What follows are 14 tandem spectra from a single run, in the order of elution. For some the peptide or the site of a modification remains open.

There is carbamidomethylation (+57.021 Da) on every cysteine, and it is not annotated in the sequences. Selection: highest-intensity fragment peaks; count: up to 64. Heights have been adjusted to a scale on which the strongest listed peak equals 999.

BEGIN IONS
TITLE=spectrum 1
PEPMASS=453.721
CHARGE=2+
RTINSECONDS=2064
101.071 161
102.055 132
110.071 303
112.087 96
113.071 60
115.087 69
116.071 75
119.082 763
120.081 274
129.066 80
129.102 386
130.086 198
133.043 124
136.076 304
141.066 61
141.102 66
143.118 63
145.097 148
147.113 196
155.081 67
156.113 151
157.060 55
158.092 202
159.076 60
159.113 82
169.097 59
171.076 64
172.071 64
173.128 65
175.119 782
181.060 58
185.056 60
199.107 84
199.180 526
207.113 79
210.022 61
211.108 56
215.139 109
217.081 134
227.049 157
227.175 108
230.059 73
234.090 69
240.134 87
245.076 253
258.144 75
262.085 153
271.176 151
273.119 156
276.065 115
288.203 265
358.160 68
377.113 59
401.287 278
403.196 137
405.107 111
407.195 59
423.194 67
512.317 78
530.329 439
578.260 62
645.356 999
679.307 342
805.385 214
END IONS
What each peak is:
175.119 y(1) +R
288.203 y(2) +I
401.287 y(3) +I
530.329 y(4) +E
645.356 y(5) +D
805.385 y(6) +C
403.196 y(6) 2+
262.085 b(2) +TC
377.113 b(3) +D
158.092 y(1)-NH3
271.176 y(2)-NH3
512.317 y(4)-H2O
234.090 a(2)
358.160 DEI internal
405.107 CDE internal
102.055 imm(E)
112.087 imm(R-NH3)
133.043 imm(C(cam))
Potential peptides:
- TCDEIIR - confident, 99%

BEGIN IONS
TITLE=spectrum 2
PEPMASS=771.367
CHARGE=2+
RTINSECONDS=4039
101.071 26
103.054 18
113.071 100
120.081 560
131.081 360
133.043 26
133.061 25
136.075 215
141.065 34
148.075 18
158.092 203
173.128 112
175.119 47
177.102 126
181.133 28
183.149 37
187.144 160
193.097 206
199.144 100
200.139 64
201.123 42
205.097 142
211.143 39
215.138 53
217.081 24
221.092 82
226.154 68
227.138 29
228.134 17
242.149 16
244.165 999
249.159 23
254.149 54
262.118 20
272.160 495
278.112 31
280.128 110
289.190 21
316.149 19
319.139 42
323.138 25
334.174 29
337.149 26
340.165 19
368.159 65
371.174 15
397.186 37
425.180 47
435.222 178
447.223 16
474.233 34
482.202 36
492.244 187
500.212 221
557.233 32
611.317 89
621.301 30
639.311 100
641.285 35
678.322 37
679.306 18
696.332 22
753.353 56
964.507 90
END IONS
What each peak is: nothing assigned
Potential peptides: no reliable match

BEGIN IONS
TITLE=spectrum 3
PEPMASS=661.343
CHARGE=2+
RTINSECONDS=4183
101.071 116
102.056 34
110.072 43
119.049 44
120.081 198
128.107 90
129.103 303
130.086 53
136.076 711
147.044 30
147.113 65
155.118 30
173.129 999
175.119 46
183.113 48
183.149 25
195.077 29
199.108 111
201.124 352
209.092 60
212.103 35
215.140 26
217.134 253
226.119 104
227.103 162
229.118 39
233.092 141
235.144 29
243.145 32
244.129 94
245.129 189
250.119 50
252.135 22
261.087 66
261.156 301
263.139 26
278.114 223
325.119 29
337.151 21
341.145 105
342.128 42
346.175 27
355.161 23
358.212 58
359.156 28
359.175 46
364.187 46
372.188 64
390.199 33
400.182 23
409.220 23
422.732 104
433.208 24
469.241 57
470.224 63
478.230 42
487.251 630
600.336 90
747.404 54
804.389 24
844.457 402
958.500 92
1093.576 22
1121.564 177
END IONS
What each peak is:
147.113 y(1) +K
261.156 y(2) +N
390.199 y(3) +E
487.251 y(4) +P
600.336 y(5) +L
747.404 y(6) +F
844.457 y(7) +P
422.732 y(7) 2+
958.500 y(8) +N
1121.564 y(9) +Y
201.124 b(2) +TV
364.187 b(3) +Y
478.230 b(4) +N
129.103 y(1)-H2O
130.086 y(1)-NH3
243.145 y(2)-H2O
244.129 y(2)-NH3
372.188 y(3)-H2O
469.241 y(4)-H2O
470.224 y(4)-NH3
183.113 b(2)-H2O
346.175 b(3)-H2O
173.129 a(2)
199.108 PE-CO internal
209.092 PE-H2O internal
212.103 NP internal
217.134 PF-CO internal
227.103 PE internal
235.144 VY-CO internal
245.129 PF internal
250.119 YN-CO internal
263.139 VY internal
278.114 YN internal
341.145 PEN internal
358.212 PFL internal
102.056 imm(E)
120.081 imm(F)
136.076 imm(Y)
Potential peptides:
- TVYNPFLPENK - confident, 99%

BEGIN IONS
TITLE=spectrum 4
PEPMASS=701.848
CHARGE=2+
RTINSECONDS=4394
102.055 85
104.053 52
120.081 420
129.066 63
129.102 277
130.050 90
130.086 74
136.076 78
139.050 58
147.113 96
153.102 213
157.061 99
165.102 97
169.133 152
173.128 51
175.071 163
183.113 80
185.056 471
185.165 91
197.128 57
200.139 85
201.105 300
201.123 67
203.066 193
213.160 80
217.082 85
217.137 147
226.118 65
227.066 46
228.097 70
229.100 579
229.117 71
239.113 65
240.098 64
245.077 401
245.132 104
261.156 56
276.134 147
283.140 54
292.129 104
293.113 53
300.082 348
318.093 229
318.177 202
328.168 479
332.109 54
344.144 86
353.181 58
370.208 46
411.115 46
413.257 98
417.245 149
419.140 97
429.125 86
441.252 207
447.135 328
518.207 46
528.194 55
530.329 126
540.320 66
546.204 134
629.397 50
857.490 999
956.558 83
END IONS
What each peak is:
147.113 y(1) +K
261.156 y(2) +N
318.177 y(3) +G
417.245 y(4) +V
530.329 y(5) +L
629.397 y(6) +V
857.490 y(8) +PM
956.558 y(9) +V
203.066 b(2) +DS
318.093 b(3) +D
447.135 b(4) +E
546.204 b(5) +V
129.102 y(1)-H2O
130.086 y(1)-NH3
185.056 b(2)-H2O
300.082 b(3)-H2O
429.125 b(4)-H2O
528.194 b(5)-H2O
175.071 a(2)
419.140 a(4)
518.207 a(5)
169.133 VP-CO internal
185.165 VL-CO internal
197.128 VP internal
201.105 PM-CO internal
201.123 EV-CO internal
213.160 VL internal
217.082 DE-CO internal
227.066 DE-H2O internal
229.100 PM internal
229.117 EV internal
245.077 DE internal
328.168 VPM internal
332.109 SDE internal
344.144 DEV internal
441.252 PMVL internal
540.320 PMVLV internal
102.055 imm(E)
104.053 imm(M)
Potential peptides:
- DSDEVPMVLVGNK - fairly confident, 90%
- DSEDVPMVLVGNK - doubtful, 10%

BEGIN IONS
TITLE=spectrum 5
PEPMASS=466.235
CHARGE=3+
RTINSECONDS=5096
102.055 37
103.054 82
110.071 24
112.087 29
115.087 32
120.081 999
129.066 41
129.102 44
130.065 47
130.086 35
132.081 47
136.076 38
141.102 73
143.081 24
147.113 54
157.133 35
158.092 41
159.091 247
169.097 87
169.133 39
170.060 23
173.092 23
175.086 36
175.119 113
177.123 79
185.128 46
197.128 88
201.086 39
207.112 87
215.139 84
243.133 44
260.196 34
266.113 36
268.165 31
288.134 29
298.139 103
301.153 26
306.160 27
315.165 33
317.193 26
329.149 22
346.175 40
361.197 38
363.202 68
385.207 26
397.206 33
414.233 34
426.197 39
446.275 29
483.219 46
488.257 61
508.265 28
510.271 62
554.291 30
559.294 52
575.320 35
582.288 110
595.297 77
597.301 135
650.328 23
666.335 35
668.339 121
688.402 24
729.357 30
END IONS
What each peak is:
175.119 y(1) +R
361.197 y(2) +W
508.265 y(3) +F
595.297 y(4) +S
666.335 y(5) +A
197.128 b(2) +VP
268.165 b(3) +A
397.206 b(4) +E
582.288 b(6) +QG
729.357 b(7) +F
158.092 y(1)-NH3
169.133 a(2)
554.291 a(6)
141.102 PA-CO internal
169.097 PA internal
173.092 AE-CO internal
201.086 AE internal
298.139 PAE internal
426.197 PAEQ internal
483.219 PAEQG internal
102.055 imm(E)
112.087 imm(R-NH3)
120.081 imm(F)
159.091 imm(W)
Potential peptides:
- VPAEQGFASFWR with an M+2 precursor - confident, 99%

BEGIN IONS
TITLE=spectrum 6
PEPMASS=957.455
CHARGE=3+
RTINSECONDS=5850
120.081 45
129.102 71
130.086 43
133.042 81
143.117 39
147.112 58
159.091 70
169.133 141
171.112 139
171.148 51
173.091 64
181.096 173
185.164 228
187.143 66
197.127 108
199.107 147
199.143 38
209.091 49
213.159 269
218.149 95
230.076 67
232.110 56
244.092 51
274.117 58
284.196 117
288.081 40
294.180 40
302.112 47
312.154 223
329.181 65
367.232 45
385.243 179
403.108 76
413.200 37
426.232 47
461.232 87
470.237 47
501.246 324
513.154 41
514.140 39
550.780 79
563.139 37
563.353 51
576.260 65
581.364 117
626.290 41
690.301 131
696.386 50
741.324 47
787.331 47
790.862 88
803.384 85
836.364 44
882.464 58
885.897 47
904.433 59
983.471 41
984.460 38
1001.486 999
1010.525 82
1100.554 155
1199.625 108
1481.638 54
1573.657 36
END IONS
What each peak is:
147.112 y(1) +K
218.149 y(2) +A
461.232 y(4) +NE
576.260 y(5) +D
690.301 y(6) +N
803.384 y(7) +I
904.433 y(8) +T
1001.486 y(9) +P
501.246 y(9) 2+
1100.554 y(10) +V
550.780 y(10) 2+
1199.625 y(11) +V
213.159 b(2) +LV
284.196 b(3) +A
385.243 b(4) +T
581.364 b(6) +PV
696.386 b(7) +D
882.464 b(8) +W
1010.525 b(9) +Q
129.102 y(1)-H2O
130.086 y(1)-NH3
329.181 y(3)-H2O
983.471 y(9)-H2O
984.460 y(9)-NH3
367.232 b(4)-H2O
563.353 b(6)-H2O
185.164 a(2)
143.117 VA-CO internal
169.133 PV-CO internal
171.112 VA internal
171.148 VV-CO internal
173.091 AT internal
181.096 TP-H2O internal
197.127 PV internal
199.107 TP internal
199.143 VV internal
230.076 ND internal
244.092 QN(deam) internal
274.117 DW-CO internal
288.081 N(deam)GD internal
302.112 DW internal
312.154 PVD internal
403.108 N(deam)GDD internal
413.200 TPVD internal
426.232 PTIN internal
626.290 PVDWQ internal
133.042 imm(C(cam))
159.091 imm(W)
Potential peptides:
- LVATPVDWQN(deam)GDDCVVVPTINDNEAK - fairly confident, 90%

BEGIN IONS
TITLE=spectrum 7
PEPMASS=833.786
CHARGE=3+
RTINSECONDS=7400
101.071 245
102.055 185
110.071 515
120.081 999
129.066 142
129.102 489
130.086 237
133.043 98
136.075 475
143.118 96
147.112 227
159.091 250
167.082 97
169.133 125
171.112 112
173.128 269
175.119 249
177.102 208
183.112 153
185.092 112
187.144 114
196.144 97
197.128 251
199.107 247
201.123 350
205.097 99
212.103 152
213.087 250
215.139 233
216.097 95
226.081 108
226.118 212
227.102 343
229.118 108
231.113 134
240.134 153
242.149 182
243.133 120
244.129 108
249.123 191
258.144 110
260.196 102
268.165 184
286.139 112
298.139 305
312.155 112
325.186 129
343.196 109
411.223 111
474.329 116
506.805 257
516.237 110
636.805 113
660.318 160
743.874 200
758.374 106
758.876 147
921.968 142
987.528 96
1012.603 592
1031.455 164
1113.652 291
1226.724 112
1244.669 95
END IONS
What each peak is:
147.112 y(1) +K
260.196 y(2) +I
187.144 y(3) 2+ +L
474.329 y(4) +T
1012.603 y(9)
506.805 y(9) 2+
1113.652 y(10) +T
1226.724 y(11) +I
244.129 b(2) +KD
660.318 b(6)
1031.455 b(9) +ENQ
516.237 b(9) 2+
636.805 b(11) 2+ +LQ
743.874 b(13) 2+ +IT
129.102 y(1)-H2O
130.086 y(1)-NH3
226.118 b(2)-H2O
227.102 b(2)-NH3
298.139 PEA internal
325.186 QIT-H2O internal
343.196 QIT internal
411.223 PEAL internal
101.071 imm(Q)
102.055 imm(E)
Potential peptides:
- KDSSLEENQLQITPEALQTLIK with an M+1 precursor - fairly confident, 90%

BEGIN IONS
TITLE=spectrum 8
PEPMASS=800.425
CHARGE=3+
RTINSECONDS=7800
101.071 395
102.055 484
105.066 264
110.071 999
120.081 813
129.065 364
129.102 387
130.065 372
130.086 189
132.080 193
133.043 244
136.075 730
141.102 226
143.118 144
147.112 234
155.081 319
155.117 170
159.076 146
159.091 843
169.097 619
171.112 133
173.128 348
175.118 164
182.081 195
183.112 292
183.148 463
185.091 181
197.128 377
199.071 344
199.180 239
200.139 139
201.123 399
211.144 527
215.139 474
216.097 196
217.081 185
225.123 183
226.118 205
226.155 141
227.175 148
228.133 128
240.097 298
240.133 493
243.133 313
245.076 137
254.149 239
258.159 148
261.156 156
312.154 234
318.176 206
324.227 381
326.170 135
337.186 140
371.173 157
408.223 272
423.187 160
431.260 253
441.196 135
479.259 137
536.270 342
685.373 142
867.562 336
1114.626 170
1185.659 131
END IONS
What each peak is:
147.112 y(1) +K
261.156 y(2) +N
318.176 y(3) +G
431.260 y(4) +L
867.562 y(8)
1114.626 y(10) +SC
1185.659 y(11) +A
243.133 b(2) +EL
685.373 b(6)
129.102 y(1)-H2O
130.086 y(1)-NH3
225.123 b(2)-H2O
441.196 b(4)-H2O
102.055 a(1)
215.139 a(2)
101.071 imm(Q)
133.043 imm(C(cam))
Potential peptides:
- ELESLLGDEQVASCPLLILGNK with an M+1 precursor - fairly confident, 90%

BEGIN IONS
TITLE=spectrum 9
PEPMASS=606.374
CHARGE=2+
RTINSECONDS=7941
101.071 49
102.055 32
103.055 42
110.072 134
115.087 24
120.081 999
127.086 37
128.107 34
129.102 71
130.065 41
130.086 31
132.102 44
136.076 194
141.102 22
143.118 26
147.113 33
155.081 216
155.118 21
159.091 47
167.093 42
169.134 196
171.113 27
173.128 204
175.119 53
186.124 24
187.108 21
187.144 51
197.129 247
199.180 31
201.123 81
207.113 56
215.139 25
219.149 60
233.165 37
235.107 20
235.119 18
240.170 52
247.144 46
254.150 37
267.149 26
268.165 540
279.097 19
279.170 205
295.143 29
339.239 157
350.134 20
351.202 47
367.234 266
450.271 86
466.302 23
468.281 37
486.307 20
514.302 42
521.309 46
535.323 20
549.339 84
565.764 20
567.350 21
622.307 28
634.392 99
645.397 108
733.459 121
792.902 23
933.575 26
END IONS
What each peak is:
132.102 y(1) +L
279.170 y(2) +F
645.397 y(6)
201.123 b(2) +TV
468.281 b(5) +PVA
567.350 b(6) +V
933.575 b(10)
450.271 b(5)-H2O
549.339 b(6)-H2O
173.128 a(2)
254.150 VPG internal
268.165 PVA internal
367.234 VPVA internal
514.302 PGIVF internal
521.309 PVAVPG internal
120.081 imm(F)
Potential peptides:
- TVPVAVPGIVFL - leaning, 70%
- something else - doubtful, 30%

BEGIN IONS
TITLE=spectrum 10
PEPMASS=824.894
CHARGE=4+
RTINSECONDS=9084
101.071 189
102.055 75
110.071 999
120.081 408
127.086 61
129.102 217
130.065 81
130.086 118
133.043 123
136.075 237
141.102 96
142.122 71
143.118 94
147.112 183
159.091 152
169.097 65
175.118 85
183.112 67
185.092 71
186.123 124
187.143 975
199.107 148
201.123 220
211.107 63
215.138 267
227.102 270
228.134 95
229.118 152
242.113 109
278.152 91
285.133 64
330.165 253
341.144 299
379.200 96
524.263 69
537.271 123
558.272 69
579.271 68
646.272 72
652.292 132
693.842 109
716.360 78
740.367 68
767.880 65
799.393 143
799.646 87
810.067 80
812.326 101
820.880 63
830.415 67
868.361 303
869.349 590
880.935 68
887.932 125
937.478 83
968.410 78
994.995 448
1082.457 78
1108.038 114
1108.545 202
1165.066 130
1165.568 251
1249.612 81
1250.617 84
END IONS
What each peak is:
147.112 y(1) +K
278.152 y(2) +M
379.200 y(3) +T
537.271 y(5) +GT
652.292 y(6) +N(deam)
812.326 y(7) +C
869.349 y(8) +G
968.410 y(9) +V
1082.457 y(10) +N
215.138 b(2) +TL
330.165 b(3) +D
558.272 b(5) +ID
1249.612 b(11)
693.842 b(12) 2+ +H
880.935 b(15) 2+ +FLN
937.478 b(16) 2+ +L
994.995 b(17) 2+ +D
1108.038 b(19) 2+ +PE
1165.066 b(20) 2+ +N
810.067 b(21) 3+ +V
129.102 y(1)-H2O
130.086 y(1)-NH3
646.272 y(12)-NH3 2+
187.143 a(2)
141.102 PA-CO internal
169.097 PA internal
199.107 PE-CO internal
201.123 LD-CO internal
227.102 PE internal
228.134 LN internal
229.118 LD internal
285.133 HF internal
341.144 PEN internal
524.263 HCII internal
579.271 PAHCI internal
102.055 imm(E)
110.071 imm(H)
120.081 imm(F)
133.043 imm(C(cam))
1108.545 b(19) 2+ isotope
1165.568 b(20) 2+ isotope
1250.617 b(11) isotope
Potential peptides:
- TLDIDPAHCIIHFLNLDPENVGCN(deam)GTTMK - confident, 99%

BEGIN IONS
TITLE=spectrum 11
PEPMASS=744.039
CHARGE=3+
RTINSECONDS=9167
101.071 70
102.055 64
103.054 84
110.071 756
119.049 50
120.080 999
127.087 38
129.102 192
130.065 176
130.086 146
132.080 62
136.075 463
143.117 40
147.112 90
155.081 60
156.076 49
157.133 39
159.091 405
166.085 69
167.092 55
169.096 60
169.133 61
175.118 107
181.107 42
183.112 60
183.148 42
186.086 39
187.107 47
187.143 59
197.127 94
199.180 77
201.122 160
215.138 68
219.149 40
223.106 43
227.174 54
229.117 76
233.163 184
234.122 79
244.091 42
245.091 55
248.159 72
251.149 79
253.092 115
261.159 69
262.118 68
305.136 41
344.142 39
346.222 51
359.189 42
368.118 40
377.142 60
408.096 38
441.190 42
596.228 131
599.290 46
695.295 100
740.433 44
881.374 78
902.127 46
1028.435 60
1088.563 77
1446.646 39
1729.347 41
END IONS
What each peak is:
147.112 y(1) +K
248.159 y(2) +T
740.433 y(6)
1088.563 y(9) +YGQ
253.092 b(2) +HD
368.118 b(3) +D
596.228 b(5) +LD
695.295 b(6) +V
881.374 b(7) +W
441.190 b(7) 2+
1028.435 b(8) +F
129.102 y(1)-H2O
130.086 y(1)-NH3
359.189 y(3)-H2O
186.086 GQ internal
199.180 LL-CO internal
201.122 DL-CO internal
227.174 LL internal
229.117 DL internal
233.163 FI-CO internal
251.149 HL internal
261.159 FI internal
344.142 DDL internal
101.071 imm(Q)
102.055 imm(E)
110.071 imm(H)
120.080 imm(F)
136.075 imm(Y)
159.091 imm(W)
Potential peptides:
- HDDLDVWFIYGQHLLETK with an M+1 precursor - confident, 99%

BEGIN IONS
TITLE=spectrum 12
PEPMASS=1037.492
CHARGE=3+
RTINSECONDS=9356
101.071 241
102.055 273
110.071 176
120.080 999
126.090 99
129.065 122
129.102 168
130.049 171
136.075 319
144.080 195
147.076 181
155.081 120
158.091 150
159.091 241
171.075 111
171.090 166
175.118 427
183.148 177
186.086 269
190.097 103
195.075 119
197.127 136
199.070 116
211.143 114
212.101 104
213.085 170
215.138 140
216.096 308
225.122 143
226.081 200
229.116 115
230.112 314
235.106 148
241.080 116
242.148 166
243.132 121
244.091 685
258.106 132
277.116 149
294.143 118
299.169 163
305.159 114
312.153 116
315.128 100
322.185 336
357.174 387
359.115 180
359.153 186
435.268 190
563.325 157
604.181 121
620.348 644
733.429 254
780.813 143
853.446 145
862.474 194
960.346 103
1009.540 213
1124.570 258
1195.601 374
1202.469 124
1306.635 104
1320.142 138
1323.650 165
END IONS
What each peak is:
175.118 y(1) +R
322.185 y(2) +F
435.268 y(3) +L
563.325 y(4) +Q
620.348 y(5) +G
733.429 y(6) +I
862.474 y(7) +E
1009.540 y(8) +F
1124.570 y(9) +D
1195.601 y(10) +A
1323.650 y(11) +Q
244.091 b(2) +NE
357.174 b(3) +I
960.346 b(9)
1202.469 b(11) +IE
158.091 y(1)-NH3
305.159 y(2)-NH3
1306.635 y(11)-NH3
226.081 b(2)-H2O
216.096 a(2)
186.086 GQ internal
212.101 TQ-H2O internal
215.138 EI-CO internal
225.122 EI-H2O internal
229.116 DI internal
230.112 TQ internal
242.148 LQ internal
243.132 EI internal
258.106 QE internal
277.116 FE internal
299.169 IGQ internal
315.128 QAD internal
359.153 ETQ internal
101.071 imm(Q)
102.055 imm(E)
120.080 imm(F)
Potential peptides:
- NEISGNDDDIETQELLQADFEIGQLFR with an M+1 precursor - confident, 99%

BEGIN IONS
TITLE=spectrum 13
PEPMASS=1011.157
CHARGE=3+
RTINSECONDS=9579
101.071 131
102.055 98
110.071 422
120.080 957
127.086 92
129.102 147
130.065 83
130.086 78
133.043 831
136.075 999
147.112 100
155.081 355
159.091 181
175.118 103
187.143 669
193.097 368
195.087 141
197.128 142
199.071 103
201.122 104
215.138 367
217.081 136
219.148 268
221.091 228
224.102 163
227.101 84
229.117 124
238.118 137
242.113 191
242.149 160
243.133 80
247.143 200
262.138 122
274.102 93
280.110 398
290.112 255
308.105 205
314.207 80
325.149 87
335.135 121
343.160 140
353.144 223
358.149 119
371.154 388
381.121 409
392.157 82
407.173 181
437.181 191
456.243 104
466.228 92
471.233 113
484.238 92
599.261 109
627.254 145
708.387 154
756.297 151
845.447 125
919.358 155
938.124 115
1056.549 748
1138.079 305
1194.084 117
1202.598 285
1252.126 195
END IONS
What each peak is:
147.112 y(1) +K
262.138 y(2) +D
708.387 y(6)
845.447 y(7) +H
1056.549 y(20) 2+
1138.079 y(21) 2+ +Y
1202.598 y(22) 2+ +E
1252.126 y(23) 2+ +V
221.091 b(2) +GY
381.121 b(3) +C
627.254 b(5) +FV
756.297 b(6) +E
919.358 b(7) +Y
129.102 y(1)-H2O
130.086 y(1)-NH3
1194.084 y(22)-NH3 2+
193.097 a(2)
599.261 a(5)
127.086 PG-CO internal
155.081 PG internal
195.087 HG internal
199.071 SE-H2O internal
201.122 VE-CO internal
215.138 EI-CO internal
217.081 SE internal
219.148 FV-CO internal
224.102 PGS-H2O internal
229.117 VE internal
242.113 PGS internal
243.133 EI internal
247.143 FV internal
274.102 GSE internal
280.110 CF-CO internal
308.105 CF internal
358.149 HGY internal
371.154 PGSE internal
407.173 CFV internal
471.233 LHGY internal
484.238 PGSEI internal
102.055 imm(E)
110.071 imm(H)
120.080 imm(F)
133.043 imm(C(cam))
136.075 imm(Y)
Potential peptides:
- GYCFVEYPGSEIAENATAILHGYLLDK with an M+1 precursor - fairly confident, 90%

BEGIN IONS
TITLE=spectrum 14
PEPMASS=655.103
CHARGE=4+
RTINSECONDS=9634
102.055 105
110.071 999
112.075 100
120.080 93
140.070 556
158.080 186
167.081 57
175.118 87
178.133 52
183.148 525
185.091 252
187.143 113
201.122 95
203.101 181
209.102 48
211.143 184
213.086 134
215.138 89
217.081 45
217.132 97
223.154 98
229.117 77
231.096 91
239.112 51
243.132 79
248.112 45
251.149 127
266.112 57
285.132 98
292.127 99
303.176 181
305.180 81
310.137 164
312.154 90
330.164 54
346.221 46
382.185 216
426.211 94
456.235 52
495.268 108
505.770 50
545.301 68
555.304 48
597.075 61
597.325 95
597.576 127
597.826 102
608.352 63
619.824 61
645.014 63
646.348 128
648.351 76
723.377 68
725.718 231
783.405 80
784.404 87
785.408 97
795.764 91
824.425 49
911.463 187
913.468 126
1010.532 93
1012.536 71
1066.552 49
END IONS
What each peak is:
175.118 y(1) +R
303.176 y(2) +Q
545.301 y(4) +LE
646.348 y(5) +T
783.405 y(6) +H
911.463 y(8) +GA
456.235 y(8) 2+
1010.532 y(9) +V
505.770 y(9) 2+
555.304 y(10) 2+ +V
619.824 y(11) 2+ +E
784.404 y(14) 2+ +DTL
725.718 y(19) 3+
795.764 y(21) 3+ +PL
597.075 y(21) 4+
231.096 b(2) +ET
213.086 b(2)-H2O
310.137 b(3)-H2O
102.055 a(1)
203.101 a(2)
312.154 LDT-H2O internal
330.164 LDT internal
382.185 PFH internal
495.268 LPFH internal
608.352 PFHLL internal
723.377 PFHLLD internal
110.071 imm(H)
120.080 imm(F)
597.325 y(21) 4+ isotope
597.576 y(21) 4+ 2nd isotope
597.826 y(21) 4+ 3rd isotope
Potential peptides:
- ETPLPFHLLDTLEVVGAHTLEQR with an M+2 precursor - confident, 99%

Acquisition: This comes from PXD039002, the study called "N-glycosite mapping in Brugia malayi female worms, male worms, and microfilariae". In terms of species, the sample is from Brugia malayi. The study maps N-linked glycosylation sites across the proteome of the filarial parasite Brugia malayi at three host stages: adult female worms, adult male worms and microfilariae. Tryptic peptides were deglycosylated with PNGase F in 18O water, either without enrichment (total) or after Fbs1-GYR enrichment of N-glycopeptides. Each stage sample was a pooled lysate analysed in technical triplicate. The peptides result from digestion with trypsin. Fragmentation by HCD; spectra measured on Q Exactive.